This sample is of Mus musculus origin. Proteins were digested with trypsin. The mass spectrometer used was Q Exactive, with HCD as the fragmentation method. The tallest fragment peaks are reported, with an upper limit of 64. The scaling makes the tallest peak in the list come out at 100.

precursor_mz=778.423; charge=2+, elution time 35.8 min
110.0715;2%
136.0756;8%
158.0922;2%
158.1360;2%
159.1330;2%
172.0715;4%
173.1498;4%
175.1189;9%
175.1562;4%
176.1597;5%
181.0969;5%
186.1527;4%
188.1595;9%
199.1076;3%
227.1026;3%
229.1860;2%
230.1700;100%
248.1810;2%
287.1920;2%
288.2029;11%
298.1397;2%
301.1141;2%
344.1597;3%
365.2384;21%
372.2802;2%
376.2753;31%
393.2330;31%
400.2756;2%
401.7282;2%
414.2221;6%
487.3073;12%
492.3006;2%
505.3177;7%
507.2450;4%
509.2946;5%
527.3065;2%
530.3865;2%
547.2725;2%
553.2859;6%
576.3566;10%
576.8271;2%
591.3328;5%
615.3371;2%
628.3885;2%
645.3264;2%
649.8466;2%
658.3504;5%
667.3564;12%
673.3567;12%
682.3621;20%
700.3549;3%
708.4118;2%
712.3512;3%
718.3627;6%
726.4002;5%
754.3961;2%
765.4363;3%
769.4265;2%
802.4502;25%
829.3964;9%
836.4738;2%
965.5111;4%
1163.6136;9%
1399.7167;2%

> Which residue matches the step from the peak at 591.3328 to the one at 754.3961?
The spacing comes out at 163.0633. That corresponds to tyrosine (Y), residue mass 163.0633.

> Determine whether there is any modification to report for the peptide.
Yes, this peptide carries a TMT 6/10/11-plex tag on the N-terminus and a TMT 6/10/11-plex tag on K9.

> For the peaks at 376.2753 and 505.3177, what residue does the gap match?
A gap of 129.0424 fits glutamate (E), residue mass 129.0426.

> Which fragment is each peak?
376.2753	y1
505.3177	y2
576.3566	y3
802.4502	y5
401.7282	y5^2
965.5111	y6
1163.6136	y8
393.2330	b1
591.3328	b3
754.3961	b4
487.3073	y2-18
365.2384	a1
726.4002	a4
298.1397	int(PEA)
136.0756	immonium Y
230.1700	whole tag

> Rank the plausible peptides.
[TMT6plex]-YPTYPEAEK[TMT6plex] [99%]